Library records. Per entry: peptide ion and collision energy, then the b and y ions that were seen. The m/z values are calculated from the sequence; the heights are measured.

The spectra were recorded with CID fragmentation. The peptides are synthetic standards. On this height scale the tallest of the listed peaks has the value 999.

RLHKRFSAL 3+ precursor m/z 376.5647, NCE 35
132.1019, int 131 y1
135.5999, int 1 b2++
203.1390, int 21 y2
204.1293, int 24 b3++
268.1768, int 34 b4++
270.1924, int 26 b2
290.1711, int 3 y3
346.2274, int 32 b5++
361.2214, int 600 y6++
407.2514, int 46 b3
419.7616, int 16 b6++
429.7509, int 38 y7++
437.2395, int 10 y4
463.2776, int 55 b7++
486.2929, int 36 y8++
498.7961, int 999 b8++
535.3463, int 49 b4
593.3406, int 33 y5
721.4355, int 17 y6
838.5159, int 1 b6
858.4944, int 1 y7

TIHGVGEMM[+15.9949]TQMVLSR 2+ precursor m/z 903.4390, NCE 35
262.1510, int 21 y2
352.1979, int 105 b3
375.2350, int 13 y3
409.2194, int 51 b4
413.1998, int 30 b8++
474.3035, int 27 y4
508.2878, int 231 b5
537.2413, int 34 b10++
565.3093, int 15 b6
601.2706, int 35 b11++
694.3519, int 83 b7
699.3329, int 33 y12++
716.3251, int 12 b13++
727.8436, int 51 y13++
733.4025, int 48 y6
772.8671, int 82 b14++
796.3731, int 999 y14++
816.3831, int 194 b15++
834.4502, int 70 y7
852.9152, int 36 y15++
981.4856, int 70 y8
1073.4755, int 22 b10
1112.5261, int 125 y9
1201.5341, int 19 b11
1241.5687, int 46 y10
1298.5901, int 394 y11
1332.5745, int 145 b12
1397.6586, int 107 y12
1431.6429, int 65 b13
1454.6801, int 320 y13
1544.7269, int 58 b14
1591.7389, int 19 y14

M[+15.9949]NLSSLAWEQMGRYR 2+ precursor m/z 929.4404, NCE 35
262.0856, int 16 b2
338.1823, int 181 y2
375.1697, int 180 b3
462.2017, int 62 b4
470.2269, int 112 y7++
494.2834, int 124 y3
549.2337, int 37 b5
551.3049, int 152 y4
563.2665, int 140 y8++
598.7851, int 81 y9++
655.3271, int 252 y10++
662.3178, int 205 b6
682.3453, int 125 y5
698.8431, int 262 y11++
733.3549, int 106 b7
742.3592, int 298 y12++
760.8528, int 50 b13++
798.9012, int 768 y13++
810.4039, int 999 y6
842.3845, int 100 b14++
855.9227, int 345 y14++
919.4342, int 118 b8
939.4465, int 120 y7
1048.4768, int 94 b9
1125.5259, int 123 y8
1176.5354, int 62 b10
1196.5630, int 201 y9
1307.5759, int 57 b11
1309.6470, int 82 y10
1364.5973, int 37 b12
1396.6791, int 26 y11
1483.7111, int 16 y12
1520.6985, int 80 b13
1683.7617, int 216 b14

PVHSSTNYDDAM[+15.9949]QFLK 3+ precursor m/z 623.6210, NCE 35
197.1284, int 10 b2
211.1133, int 1 b4++
260.1969, int 107 y2
268.1656, int 2 y4++
305.1532, int 18 b6++
334.1874, int 57 b3
341.6833, int 28 y5++
362.1747, int 68 b7++
377.2018, int 71 y6++
407.2653, int 140 y3
421.2194, int 59 b4
434.7153, int 245 y7++
443.7063, int 262 b8++
492.2288, int 152 y8++
501.2198, int 573 b9++
508.2514, int 45 b5
535.3239, int 204 y4
558.7333, int 480 b10++
573.7604, int 160 y9++
594.2518, int 276 b11++
609.2991, int 127 b6
630.7819, int 17 y10++
667.7695, int 180 b12++
681.3057, int 36 y11++
682.3593, int 303 y5
723.3420, int 312 b7
731.7988, int 131 b13++
753.3964, int 232 y6
768.3378, int 33 y13++
805.3330, int 237 b14++
836.8672, int 38 y14++
861.8751, int 999 b15++
868.4233, int 449 y7
886.4014, int 130 y15++
886.4053, int 130 b8
983.4503, int 411 y8
1001.4323, int 108 b9
1116.4592, int 48 b10
1146.5135, int 46 y9
1187.4963, int 11 b11
1260.5565, int 6 y10
1334.5317, int 2 b12
1448.6362, int 2 y12
1609.6587, int 1 b14

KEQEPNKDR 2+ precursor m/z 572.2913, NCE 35
175.1190, int 210 y1
258.1266, int 127 b4++
258.1448, int 127 b2
290.1459, int 68 y2
306.6530, int 17 b5++
315.1719, int 55 y5++
363.6745, int 52 b6++
386.2034, int 106 b3
418.2408, int 138 y3
485.2354, int 194 b8++
508.2438, int 999 y8++
515.2460, int 508 b4
532.2838, int 167 y4
612.2988, int 122 b5
629.3365, int 781 y5
726.3417, int 72 b6
758.3792, int 306 y6
854.4366, int 71 b7
886.4377, int 397 y7
969.4636, int 417 b8
1015.4803, int 340 y8

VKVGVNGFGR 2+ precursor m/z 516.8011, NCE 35
175.1190, int 10 y1
228.1707, int 217 b2
232.1404, int 19 y2
242.1681, int 4 b5++
299.1896, int 5 b6++
325.1745, int 3 y6++
327.2391, int 145 b3
353.6852, int 7 y7++
379.2088, int 15 y3
384.2605, int 30 b4
401.2345, int 9 b8++
403.2194, int 25 y8++
429.7452, int 14 b9++
436.2303, int 75 y4
467.2669, int 184 y9++
483.3289, int 59 b5
550.2732, int 162 y5
597.3719, int 27 b6
649.3416, int 46 y6
654.3933, int 8 b7
706.3631, int 501 y7
801.4617, int 14 b8
805.4315, int 999 y8
858.4832, int 12 b9
933.5265, int 5 y9

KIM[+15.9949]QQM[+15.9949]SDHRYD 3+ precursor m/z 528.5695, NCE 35
195.1145, int 30 b3++
227.1082, int 86 y3++
242.1863, int 64 b2
259.1438, int 42 b4++
295.6377, int 633 y4++
297.1081, int 71 y2
323.1731, int 112 b5++
353.1512, int 66 y5++
389.2217, int 143 b3
396.6672, int 336 y6++
396.6908, int 336 b6++
440.2068, int 86 b7++
453.2092, int 437 y3
470.1849, int 216 y7++
517.2803, int 778 b4
534.2142, int 127 y8++
566.2497, int 140 b9++
590.2681, int 633 y4
598.2435, int 178 y9++
644.3003, int 191 b10++
645.3389, int 261 b5
671.7612, int 999 y10++
705.2951, int 227 y5
725.8319, int 454 b11++
728.3032, int 741 y11++
792.3271, int 367 y6
792.3743, int 367 b6
879.4063, int 12 b7
939.3625, int 75 y7
994.4332, int 112 b8
1067.4211, int 2 y8
1195.4796, int 5 y9

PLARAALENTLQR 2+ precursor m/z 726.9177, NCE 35
211.1441, int 50 b2
282.1812, int 85 b3
290.6819, int 10 b6++
303.1775, int 47 y2
347.2239, int 11 b7++
411.7452, int 65 b8++
416.2616, int 66 y3
437.2431, int 17 y7++
438.2823, int 398 b4
468.7667, int 96 b9++
508.2802, int 8 y9++
509.3195, int 265 b5
517.3093, int 109 y4
519.2905, int 150 b10++
575.8326, int 48 b11++
580.3566, int 180 b6
586.3307, int 133 y10++
621.8493, int 222 y11++
631.3522, int 987 y5
639.8619, int 67 b12++
678.3913, int 109 y12++
693.4406, int 299 b7
760.3948, int 304 y6
822.4832, int 965 b8
873.4789, int 390 y7
936.5261, int 222 b9
944.5160, int 549 y8
1015.5531, int 999 y9
1037.5739, int 214 b10
1150.6578, int 417 b11
1171.6542, int 4 y10
1242.6913, int 9 y11
1278.7164, int 599 b12

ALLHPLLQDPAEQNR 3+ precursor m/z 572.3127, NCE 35
175.1190, int 11 y1
185.1284, int 12 b2
209.1139, int 3 y3++
273.6352, int 8 y4++
289.1619, int 32 y2
298.2125, int 13 b3
309.1537, int 4 y5++
323.2078, int 1 b6++
357.6801, int 999 y6++
379.7498, int 33 b7++
415.1936, int 256 y7++
417.2205, int 144 y3
435.2714, int 65 b4
443.7791, int 402 b8++
479.2229, int 98 y8++
501.2926, int 588 b9++
532.3242, int 8 b5
535.7649, int 41 y9++
546.2631, int 227 y4
549.8190, int 169 b10++
585.3375, int 117 b11++
617.3002, int 141 y5
640.8333, int 58 y11++
645.4083, int 36 b6
649.8588, int 204 b12++
709.3628, int 22 y12++
713.8881, int 2 b13++
714.3529, int 596 y6
758.4923, int 150 b7
765.9048, int 117 y13++
770.9095, int 30 b14++
829.3799, int 268 y7
886.5509, int 140 b8
957.4385, int 10 y8
1001.5778, int 382 b9
1070.5225, int 1 y9
1098.6306, int 1 b10
1169.6677, int 8 b11
1298.7103, int 3 b12

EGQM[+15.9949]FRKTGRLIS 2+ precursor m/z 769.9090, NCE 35
315.1299, int 17 b3
332.2180, int 8 y3
383.1711, int 4 b6++
447.2185, int 1 b7++
462.1653, int 8 b4
488.3191, int 14 y4
526.2531, int 9 b9++
539.3300, int 106 y9++
545.3406, int 83 y5
604.3036, int 233 b10++
609.2337, int 30 b5
612.8477, int 53 y10++
646.3882, int 230 y6
660.8457, int 204 b11++
676.8770, int 181 y11++
705.3878, int 999 y12++
717.3878, int 993 b12++
774.4832, int 89 y7
893.4298, int 41 b7
930.5844, int 34 y8
994.4775, int 13 b8
1051.4989, int 12 b9
1077.6527, int 4 y9
1224.6881, int 4 y10